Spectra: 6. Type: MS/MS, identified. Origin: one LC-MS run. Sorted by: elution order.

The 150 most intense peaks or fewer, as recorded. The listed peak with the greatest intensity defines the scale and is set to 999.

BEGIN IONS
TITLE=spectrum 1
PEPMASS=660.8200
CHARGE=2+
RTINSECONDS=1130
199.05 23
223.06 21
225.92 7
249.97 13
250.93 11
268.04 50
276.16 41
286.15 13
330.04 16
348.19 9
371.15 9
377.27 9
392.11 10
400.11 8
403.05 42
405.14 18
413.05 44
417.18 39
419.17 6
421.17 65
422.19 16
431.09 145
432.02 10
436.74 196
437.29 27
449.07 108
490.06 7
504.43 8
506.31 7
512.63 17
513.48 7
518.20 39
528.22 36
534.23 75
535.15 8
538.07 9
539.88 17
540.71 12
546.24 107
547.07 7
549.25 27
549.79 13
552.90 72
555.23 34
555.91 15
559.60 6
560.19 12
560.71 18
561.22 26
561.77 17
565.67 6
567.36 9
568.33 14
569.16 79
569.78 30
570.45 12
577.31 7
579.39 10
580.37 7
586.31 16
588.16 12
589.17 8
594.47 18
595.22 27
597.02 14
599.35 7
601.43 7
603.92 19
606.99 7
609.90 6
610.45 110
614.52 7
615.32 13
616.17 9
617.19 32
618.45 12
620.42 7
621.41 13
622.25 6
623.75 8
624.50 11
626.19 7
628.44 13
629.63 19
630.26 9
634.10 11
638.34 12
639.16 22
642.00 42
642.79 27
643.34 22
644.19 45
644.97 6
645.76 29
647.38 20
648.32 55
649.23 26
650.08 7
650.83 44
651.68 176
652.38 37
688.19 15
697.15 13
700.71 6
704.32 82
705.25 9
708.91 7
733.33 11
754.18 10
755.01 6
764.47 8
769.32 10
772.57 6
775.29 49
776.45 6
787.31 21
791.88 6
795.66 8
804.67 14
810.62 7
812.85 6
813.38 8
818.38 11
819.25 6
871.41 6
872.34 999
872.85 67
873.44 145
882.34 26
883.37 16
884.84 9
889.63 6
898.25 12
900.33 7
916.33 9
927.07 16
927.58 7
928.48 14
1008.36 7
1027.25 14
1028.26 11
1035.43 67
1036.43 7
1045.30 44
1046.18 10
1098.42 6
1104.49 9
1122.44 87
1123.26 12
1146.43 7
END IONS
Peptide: TPSYPAGIEETR [0.90]
Error: -7.8 ppm | Bond coverage: 9 of 11
Assigned peaks:
y2 +TR 276.16
y4 +EE 534.23
y5 +I 647.38
y6 +G 704.32
y7 +A 775.29
y8 +P 872.34
y8^2+ 436.74
y9 +Y 1035.43
y10 +S 1122.44
y11^2+ +P 610.45
b2 +TP 199.05
b4 +SY 449.07
b5 +P 546.24
b6 +A 617.19
b8 +GI 787.31
b10 +EE 1045.30
b3-H2O 268.04
b4-H2O 431.09
b5-H2O 528.22
a4 421.17
p-H2O^2+ 651.68
b4-H2O iso1 432.02
y4 iso1 535.15
b5 iso1 547.07
y6 iso1 705.25
y7 iso1 776.45
y9 iso1 1036.43
b10 iso1 1046.18
y10 iso1 1123.26

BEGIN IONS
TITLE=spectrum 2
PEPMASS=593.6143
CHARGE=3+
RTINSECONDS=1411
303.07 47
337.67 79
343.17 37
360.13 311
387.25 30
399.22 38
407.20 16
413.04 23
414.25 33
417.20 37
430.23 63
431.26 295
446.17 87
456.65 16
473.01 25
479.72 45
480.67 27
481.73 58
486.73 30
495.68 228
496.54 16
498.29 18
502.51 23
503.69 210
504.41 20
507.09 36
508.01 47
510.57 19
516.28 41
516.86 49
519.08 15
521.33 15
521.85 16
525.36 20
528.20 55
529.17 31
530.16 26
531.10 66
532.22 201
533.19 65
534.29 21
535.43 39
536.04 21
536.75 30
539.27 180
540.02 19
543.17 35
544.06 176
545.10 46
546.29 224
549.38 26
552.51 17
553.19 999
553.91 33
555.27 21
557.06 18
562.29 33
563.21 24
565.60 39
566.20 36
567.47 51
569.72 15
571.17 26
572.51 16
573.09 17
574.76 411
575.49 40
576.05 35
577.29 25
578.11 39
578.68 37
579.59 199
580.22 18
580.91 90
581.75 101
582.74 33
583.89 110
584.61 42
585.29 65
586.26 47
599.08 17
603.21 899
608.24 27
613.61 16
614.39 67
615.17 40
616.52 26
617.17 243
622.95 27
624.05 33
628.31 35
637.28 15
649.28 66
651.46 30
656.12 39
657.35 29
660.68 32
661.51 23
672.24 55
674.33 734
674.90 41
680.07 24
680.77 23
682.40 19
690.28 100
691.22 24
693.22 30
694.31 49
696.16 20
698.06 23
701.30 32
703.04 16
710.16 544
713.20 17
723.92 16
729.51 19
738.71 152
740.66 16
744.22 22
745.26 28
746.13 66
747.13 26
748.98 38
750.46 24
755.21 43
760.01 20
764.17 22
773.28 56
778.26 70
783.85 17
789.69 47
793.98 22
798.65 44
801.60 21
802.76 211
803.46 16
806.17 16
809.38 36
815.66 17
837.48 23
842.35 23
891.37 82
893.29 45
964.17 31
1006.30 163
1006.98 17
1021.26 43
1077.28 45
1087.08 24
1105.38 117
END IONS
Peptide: DPDGHEIELVAGDAGQR [0.99]
Error: -1.1 ppm | Bond coverage: 10 of 16
Assigned peaks:
y2 +QR 303.07
y3 +G 360.13
y4 +A 431.26
y5 +D 546.29
y6 +G 603.21
y7 +A 674.33
y8 +V 773.28
b7 764.17
b8 +E 893.29
b9 +L 1006.30
b9^2+ 503.69
b10 +V 1105.38
b10^2+ 553.19
b12^2+ +AG 617.17
b14^2+ +DA 710.16
b15^2+ +G 738.71
b16^2+ +Q 802.76

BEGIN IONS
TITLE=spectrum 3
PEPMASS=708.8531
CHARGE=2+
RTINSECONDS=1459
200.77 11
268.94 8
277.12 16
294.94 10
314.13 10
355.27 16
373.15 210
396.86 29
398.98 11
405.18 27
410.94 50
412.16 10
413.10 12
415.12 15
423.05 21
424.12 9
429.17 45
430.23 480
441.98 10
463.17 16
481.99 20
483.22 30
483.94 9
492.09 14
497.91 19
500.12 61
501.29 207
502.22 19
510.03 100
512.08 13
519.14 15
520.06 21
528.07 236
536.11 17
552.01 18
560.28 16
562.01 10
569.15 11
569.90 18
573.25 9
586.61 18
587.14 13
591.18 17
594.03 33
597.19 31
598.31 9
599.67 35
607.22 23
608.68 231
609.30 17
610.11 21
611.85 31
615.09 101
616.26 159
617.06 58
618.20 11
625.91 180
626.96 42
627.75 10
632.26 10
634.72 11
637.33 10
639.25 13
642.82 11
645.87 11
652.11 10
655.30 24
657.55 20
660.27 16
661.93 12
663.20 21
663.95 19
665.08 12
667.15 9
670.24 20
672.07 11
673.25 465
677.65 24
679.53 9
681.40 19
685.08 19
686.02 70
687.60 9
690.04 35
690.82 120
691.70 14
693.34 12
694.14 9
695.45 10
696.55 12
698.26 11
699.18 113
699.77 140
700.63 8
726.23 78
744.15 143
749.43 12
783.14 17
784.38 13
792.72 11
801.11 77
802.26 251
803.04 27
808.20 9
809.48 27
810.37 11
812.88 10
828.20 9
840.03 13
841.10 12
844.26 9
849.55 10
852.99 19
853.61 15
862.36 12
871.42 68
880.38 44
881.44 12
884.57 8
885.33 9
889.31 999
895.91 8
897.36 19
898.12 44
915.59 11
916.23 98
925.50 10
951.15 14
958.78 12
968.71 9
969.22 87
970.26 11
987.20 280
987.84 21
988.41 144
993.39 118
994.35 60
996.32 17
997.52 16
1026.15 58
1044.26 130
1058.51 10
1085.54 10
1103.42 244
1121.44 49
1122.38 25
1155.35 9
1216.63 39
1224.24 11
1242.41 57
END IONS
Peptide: SLLDVSEGDAGPTR [0.99]
Error: +1.7 ppm | Bond coverage: 11 of 13
Assigned peaks:
y3 +PTR 373.15
y4 +G 430.23
y5 +A 501.29
y6 +D 616.26
y7 +G 673.25
y8 +E 802.26
y9 +S 889.31
y11 +DV 1103.42
y12 +L 1216.63
y12^2+ 608.68
b4 429.17
b5 +V 528.07
b6 +S 615.09
b7 +E 744.15
b8 +G 801.11
b9 +D 916.23
b10 +A 987.20
b11 +G 1044.26
b13 +PT 1242.41
y5-H2O 483.22
y7-H2O 655.30
y9-H2O 871.42
b5-H2O 510.03
b6-H2O 597.19
b7-H2O 726.23
b10-H2O 969.22
a5 500.12
p-H2O^2+ 699.77
y5 iso1 502.22
b6-H2O iso1 598.31
b10-H2O iso1 970.26

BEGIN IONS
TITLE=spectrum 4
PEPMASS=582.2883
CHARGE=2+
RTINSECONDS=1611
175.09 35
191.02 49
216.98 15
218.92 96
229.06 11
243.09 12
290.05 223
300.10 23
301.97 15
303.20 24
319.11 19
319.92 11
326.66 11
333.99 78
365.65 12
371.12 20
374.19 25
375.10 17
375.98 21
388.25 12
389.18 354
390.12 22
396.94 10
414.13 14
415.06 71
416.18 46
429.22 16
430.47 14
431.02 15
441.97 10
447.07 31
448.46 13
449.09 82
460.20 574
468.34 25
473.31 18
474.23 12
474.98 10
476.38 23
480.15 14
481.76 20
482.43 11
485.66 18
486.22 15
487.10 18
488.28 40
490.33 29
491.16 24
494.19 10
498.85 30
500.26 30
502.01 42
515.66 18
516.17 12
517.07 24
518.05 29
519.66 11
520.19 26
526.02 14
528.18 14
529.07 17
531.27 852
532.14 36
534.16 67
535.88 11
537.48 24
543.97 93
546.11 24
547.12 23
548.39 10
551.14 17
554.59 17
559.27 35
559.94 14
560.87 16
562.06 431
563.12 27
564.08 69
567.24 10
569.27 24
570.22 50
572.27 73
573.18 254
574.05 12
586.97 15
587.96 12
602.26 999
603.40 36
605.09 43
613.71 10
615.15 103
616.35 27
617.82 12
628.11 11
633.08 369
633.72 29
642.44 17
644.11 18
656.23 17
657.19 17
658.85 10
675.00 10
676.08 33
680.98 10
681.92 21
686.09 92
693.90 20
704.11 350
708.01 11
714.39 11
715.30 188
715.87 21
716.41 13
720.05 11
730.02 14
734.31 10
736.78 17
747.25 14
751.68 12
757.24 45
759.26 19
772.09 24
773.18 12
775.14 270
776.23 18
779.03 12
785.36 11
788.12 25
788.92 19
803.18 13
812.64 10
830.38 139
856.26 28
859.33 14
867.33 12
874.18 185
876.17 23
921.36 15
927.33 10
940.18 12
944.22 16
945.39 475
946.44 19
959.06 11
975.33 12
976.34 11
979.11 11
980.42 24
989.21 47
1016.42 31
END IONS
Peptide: FADDLAAAVDR [0.99]
Error: +0.2 ppm | Bond coverage: 10 of 10
Assigned peaks:
y1 +R 175.09
y2 +D 290.05
y3 +V 389.18
y4 +A 460.20
y5 +A 531.27
y6 +A 602.26
y7 +L 715.30
y8 +D 830.38
y9 +D 945.39
y10 +A 1016.42
b2 +FA 218.92
b3 +D 333.99
b4 +D 449.09
b5 +L 562.06
b6 +A 633.08
b7 +A 704.11
b8 +A 775.14
b9 +V 874.18
b10 +D 989.21
y3-H2O 371.12
b5-H2O 543.97
b6-H2O 615.15
b7-H2O 686.09
b8-H2O 757.24
b9-H2O 856.26
a2 191.02
p-H2O^2+ 573.18
y3 iso1 390.12
y5 iso1 532.14
b5 iso1 563.12
y6 iso1 603.40
b6-H2O iso1 616.35
b8 iso1 776.23
y9 iso1 946.44

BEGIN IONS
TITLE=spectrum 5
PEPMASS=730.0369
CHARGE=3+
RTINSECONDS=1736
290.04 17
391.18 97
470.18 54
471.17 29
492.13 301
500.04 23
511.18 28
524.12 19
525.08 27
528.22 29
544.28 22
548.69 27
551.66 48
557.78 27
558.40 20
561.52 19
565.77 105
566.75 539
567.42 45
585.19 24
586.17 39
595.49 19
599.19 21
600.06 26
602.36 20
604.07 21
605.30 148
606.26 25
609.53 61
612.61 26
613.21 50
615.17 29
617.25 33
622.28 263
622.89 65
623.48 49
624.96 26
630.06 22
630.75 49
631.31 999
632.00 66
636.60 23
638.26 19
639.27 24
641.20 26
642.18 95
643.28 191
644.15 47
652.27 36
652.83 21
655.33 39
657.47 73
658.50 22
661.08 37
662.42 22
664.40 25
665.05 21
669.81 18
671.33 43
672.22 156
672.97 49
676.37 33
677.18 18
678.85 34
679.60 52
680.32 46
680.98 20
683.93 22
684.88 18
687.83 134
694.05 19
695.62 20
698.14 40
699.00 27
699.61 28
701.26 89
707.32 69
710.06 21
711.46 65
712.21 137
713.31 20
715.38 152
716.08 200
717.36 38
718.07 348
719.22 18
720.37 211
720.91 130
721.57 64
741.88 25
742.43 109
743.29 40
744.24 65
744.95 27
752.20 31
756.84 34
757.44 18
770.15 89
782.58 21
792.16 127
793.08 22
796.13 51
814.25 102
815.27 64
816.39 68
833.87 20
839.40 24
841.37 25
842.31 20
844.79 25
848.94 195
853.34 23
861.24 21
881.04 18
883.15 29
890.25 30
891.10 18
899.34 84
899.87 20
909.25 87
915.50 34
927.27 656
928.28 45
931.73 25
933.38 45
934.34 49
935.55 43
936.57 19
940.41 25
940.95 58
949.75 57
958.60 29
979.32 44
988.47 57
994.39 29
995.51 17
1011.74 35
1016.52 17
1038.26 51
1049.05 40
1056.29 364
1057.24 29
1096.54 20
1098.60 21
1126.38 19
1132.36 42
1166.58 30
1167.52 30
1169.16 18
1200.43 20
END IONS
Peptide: VLEEETLIEPSSQGAITTDR [0.99]
Error: -0.8 ppm | Bond coverage: 7 of 19
Assigned peaks:
y3 +TDR 391.18
y4 +T 492.13
y5 +I 605.30
y11^2+ 566.75
y12^2+ +E 631.31
y13^2+ +I 687.83
b6 701.26
b7 +L 814.25
b8 +I 927.27
b9 +E 1056.29
b15^2+ 792.16
b16^2+ +I 848.94
y7-H2O 715.38
y12-H2O^2+ 622.28
b8-H2O 909.25
b17^2+ or a8 899.34
y5 iso1 606.26
b7 iso1 815.27
b8 iso1 928.28
b9 iso1 1057.24

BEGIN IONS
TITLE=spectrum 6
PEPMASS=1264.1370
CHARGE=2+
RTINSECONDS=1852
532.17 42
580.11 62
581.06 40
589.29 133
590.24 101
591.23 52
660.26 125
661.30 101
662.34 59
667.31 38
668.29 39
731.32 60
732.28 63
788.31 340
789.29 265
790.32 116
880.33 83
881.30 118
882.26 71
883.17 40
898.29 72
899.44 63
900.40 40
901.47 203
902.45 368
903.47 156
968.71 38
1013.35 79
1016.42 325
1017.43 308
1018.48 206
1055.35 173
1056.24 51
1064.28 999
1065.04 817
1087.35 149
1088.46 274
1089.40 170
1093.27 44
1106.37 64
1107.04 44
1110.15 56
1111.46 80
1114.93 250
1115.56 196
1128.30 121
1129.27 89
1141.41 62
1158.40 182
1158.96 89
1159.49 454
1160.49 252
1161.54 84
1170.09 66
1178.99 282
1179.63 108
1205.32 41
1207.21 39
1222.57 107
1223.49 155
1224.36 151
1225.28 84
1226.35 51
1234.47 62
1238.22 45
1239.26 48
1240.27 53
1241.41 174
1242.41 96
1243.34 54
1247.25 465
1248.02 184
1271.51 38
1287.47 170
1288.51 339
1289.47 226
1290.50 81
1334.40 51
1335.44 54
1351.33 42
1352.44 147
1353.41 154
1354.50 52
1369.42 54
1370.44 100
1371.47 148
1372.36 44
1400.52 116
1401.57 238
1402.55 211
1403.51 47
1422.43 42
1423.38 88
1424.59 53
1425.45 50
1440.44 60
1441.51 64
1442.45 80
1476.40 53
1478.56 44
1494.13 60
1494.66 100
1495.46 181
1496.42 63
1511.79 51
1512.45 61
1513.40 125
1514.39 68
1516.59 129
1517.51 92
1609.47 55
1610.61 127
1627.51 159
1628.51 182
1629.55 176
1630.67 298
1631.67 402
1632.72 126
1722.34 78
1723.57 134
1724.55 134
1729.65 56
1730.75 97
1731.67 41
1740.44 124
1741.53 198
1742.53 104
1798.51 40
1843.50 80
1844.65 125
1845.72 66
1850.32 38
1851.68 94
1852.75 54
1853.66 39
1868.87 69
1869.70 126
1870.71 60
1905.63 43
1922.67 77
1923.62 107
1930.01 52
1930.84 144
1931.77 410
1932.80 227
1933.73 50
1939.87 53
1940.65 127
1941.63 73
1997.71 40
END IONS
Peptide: ATGATPVSNVNDIEAADLGAAGSVAQK [0.90]
Error: +1.3 ppm | Bond coverage: 13 of 26
Assigned peaks:
y5 532.17
y6 +G 589.29
y7 +A 660.26
y8 +A 731.32
y9 +G 788.31
y10 +L 901.47
y11 +D 1016.42
y12 +A 1087.35
y13 +A 1158.40
y14 +E 1287.47
y15 +I 1400.52
y20 1930.01
b10 898.29
b16 1511.79
y13-NH3 1141.41
b8-H2O 667.31
b10-H2O 880.33
b10-NH3 881.30
b13-H2O 1222.57
b13-NH3 1223.49
b16-NH3 1494.66
b10-NH3 iso1 882.26
b13-NH3 iso1 1224.36

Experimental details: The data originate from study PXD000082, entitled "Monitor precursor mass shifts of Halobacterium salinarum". Organisms in this study: Halobacterium salinarum and Homo sapiens. The study monitors systematic precursor mass shifts in high-resolution LC-MS/MS proteomics data, using tryptic digests of Halobacterium salinarum NRC-1 lysates, including a gas vesicle-depleted lysate, and human lung adenocarcinoma cell line lysates. This run is a gas vesicle-depleted lysate of H. salinarum NRC-1. Cells lysed; gas vesicles removed by flotation and ultracentrifugation (GV-depleted lysate); proteins trypsin-digested, C18 spin-column cleanup; LC-MS/MS on LTQ-Orbitrap XL, SEQUEST search. The sample: strain: NRC-1; material: gas vesicle-depleted cell lysate; medium: complex Halobacterium medium with trace metals (CM+). The protease here was trypsin. Fragmentation type: CID. Fragment tolerance: 0.5 m/z.